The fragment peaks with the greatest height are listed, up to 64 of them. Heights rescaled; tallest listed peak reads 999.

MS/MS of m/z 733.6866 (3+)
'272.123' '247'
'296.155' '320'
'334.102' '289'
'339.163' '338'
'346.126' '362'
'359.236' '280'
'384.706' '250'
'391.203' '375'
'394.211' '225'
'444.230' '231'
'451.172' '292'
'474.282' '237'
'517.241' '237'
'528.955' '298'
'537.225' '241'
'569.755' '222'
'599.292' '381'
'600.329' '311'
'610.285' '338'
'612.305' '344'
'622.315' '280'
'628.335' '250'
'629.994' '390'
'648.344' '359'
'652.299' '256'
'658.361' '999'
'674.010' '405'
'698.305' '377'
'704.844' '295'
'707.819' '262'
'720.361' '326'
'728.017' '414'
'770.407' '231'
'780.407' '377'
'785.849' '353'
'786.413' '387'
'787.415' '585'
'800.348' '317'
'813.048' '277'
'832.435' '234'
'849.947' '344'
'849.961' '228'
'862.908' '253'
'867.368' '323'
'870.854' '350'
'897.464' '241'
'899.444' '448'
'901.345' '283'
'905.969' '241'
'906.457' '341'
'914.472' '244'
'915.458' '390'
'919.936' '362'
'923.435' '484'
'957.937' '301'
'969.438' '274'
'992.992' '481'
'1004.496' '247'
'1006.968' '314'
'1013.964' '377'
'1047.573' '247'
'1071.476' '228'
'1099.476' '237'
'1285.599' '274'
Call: C(pyrocam)DLEDERVVGKEQGQNLAR
Posterior probability: 0.70
Alternatives: other - 0.30
Assigned peaks: 359.24 (y3 +LAR), 658.36 (y6 +GQN), 786.41 (y7 +Q), 915.46 (y8 +E), 600.33 (y11^2 +VGK), 849.95 (y15^2), 914.47 (y16^2 +E), 901.35 (b7), 451.17 (b7^2), 1099.48 (b9 +VV), 897.46 (y8-18), 905.97 (y16-17^2), 569.76 (b10-18^2), 698.31 (b12-18^2), 1071.48 (a9), 728.02 (precursor-17^3)

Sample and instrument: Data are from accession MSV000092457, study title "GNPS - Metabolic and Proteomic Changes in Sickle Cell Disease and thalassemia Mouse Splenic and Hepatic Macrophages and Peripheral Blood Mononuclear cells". The biological source of the sample is Mus musculus. Sample conditions: material: spleen macrophages; health: beta-thalassemia; genotype: Hbbth3/+ (heterozygous beta1/beta2 globin deletion). Digestion: trypsin. For these measurements the instrument was timsTOF Pro 2.